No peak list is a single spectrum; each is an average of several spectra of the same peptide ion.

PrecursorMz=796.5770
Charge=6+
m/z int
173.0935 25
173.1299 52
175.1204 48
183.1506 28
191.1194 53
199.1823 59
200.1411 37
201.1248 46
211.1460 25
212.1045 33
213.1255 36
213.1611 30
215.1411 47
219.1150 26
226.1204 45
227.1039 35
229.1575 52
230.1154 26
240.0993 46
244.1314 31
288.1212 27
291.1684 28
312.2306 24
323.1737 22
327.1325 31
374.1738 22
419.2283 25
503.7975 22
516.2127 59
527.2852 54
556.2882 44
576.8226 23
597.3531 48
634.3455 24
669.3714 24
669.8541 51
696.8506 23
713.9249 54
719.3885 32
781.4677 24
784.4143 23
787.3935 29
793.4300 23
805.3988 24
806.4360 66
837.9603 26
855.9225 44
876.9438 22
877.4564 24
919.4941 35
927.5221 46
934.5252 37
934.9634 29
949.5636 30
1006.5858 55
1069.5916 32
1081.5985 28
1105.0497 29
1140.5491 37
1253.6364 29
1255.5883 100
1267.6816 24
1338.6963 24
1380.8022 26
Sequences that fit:
1. SAEQSLINLATDHLDLLLIHRPDPLMDADEVADAFKHLHQSGK [90%]
Molecular formula: C209H333N59O67S
Calculated mass: 4773.4185 Da
Protein: Oxidoreductase YdhF (ydhF, P76187)
Protein's organism: Escherichia coli
Residues the ladder does not order: S1-E3, Q4-D23, P24-D27, A28-E30, A32-D33, S41-K43
Annotated peaks:
mz,ion
288.1212,b3
291.1684,y3
419.2283,y4
556.2882,y5
576.8226,y10(2+)
669.3714,y6
669.8541,y12(2+)
719.3885,y13(2+)
806.4360,y7
876.9438,y16(2+)
877.4564,y16(2+) 13C
934.5252,y8
1081.5985,y9
1105.0497,y20(2+)
1338.6963,y12

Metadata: Sample: Escherichia coli. Fragmented by HCD.